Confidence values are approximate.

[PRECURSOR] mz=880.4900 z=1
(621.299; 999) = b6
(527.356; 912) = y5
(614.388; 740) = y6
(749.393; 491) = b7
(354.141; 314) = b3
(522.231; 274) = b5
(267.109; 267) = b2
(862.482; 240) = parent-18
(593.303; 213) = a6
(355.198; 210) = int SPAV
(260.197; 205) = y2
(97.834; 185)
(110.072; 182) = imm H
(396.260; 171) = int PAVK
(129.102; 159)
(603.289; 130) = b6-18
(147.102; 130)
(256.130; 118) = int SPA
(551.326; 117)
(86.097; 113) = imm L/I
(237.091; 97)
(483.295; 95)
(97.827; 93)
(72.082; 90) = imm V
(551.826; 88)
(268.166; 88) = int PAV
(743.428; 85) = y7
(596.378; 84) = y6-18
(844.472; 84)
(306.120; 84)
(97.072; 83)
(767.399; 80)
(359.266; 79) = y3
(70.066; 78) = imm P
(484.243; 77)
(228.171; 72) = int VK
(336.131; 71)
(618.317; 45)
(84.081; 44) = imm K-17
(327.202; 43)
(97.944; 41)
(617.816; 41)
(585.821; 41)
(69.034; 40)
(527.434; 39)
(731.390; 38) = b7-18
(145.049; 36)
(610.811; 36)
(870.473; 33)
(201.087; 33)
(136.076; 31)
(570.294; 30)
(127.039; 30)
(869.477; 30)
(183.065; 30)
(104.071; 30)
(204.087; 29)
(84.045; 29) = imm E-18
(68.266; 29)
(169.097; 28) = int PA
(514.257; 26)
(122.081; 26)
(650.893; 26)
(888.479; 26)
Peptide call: HESPAVKL
Chance of being right: 0.99
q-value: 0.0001 | From protein: Cell division cycle 7-related protein kinase (CDC7, O00311) | Protein's organism: Homo sapiens | Neutral mass: 879.483 Da | Order not fixed by the main ion series: P4-A5

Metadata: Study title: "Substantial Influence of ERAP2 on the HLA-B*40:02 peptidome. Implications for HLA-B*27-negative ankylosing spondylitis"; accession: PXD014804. Source species: Homo sapiens. The sample: strain: HMy2.C1R transfected with HLA-B*40:02; material: B lymphoblastoid cells; extract: HLA class I-bound peptides (W6/32 immunoaffinity, acid elution). The peptides were analyzed without enzymatic digestion. Mass spectrometer Q Exactive, fragmentation HCD.